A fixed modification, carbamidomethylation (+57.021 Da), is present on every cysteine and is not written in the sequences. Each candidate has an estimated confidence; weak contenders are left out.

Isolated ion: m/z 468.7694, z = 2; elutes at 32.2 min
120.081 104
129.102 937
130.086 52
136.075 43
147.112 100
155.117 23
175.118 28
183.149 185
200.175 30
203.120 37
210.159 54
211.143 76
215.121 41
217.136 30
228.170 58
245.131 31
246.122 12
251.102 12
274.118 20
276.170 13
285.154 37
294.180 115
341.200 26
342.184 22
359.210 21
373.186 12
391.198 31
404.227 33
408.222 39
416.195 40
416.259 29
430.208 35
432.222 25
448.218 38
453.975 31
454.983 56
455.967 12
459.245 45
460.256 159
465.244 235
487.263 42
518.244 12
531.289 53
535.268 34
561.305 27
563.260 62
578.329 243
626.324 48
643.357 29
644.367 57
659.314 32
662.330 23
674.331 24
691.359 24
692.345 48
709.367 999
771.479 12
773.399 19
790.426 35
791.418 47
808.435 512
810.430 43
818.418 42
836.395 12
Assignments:
m/z 147.112: y1
m/z 294.180: y2
m/z 408.222: y3
m/z 465.244: y4
m/z 578.329: y5
m/z 709.367: y6
m/z 808.435: y7
m/z 228.170: b2
m/z 359.210: b3
m/z 643.357: b6
m/z 790.426: b7
m/z 129.102: y1-H2O
m/z 130.086: y1-NH3
m/z 276.170: y2-H2O
m/z 391.198: y3-NH3
m/z 448.218: y4-NH3
m/z 561.305: y5-NH3
m/z 692.345: y6-NH3
m/z 210.159: b2-H2O
m/z 211.143: b2-NH3
m/z 341.200: b3-H2O
m/z 342.184: b3-NH3
m/z 773.399: b7-NH3
m/z 200.175: a2
m/z 460.256: parent-NH3++
m/z 217.136: ML-CO internal
m/z 245.131: ML internal
m/z 285.154: LGN internal
m/z 416.195: MLGN internal
m/z 432.222: LGNF internal
m/z 120.081: imm. F
Sequence: KVMLGNFK
Certainty: almost certain, 99%
Other candidates: n/a
Molecular formula: C43H73N11O10S; Theoretical neutral mass: 935.5263 Da; Precursor mass error: -2.1 ppm; Bond coverage: 7 of 7; Residues whose order the peaks leave open: none

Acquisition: The sample material stems from Homo sapiens. The peptide ions were fragmented by HCD.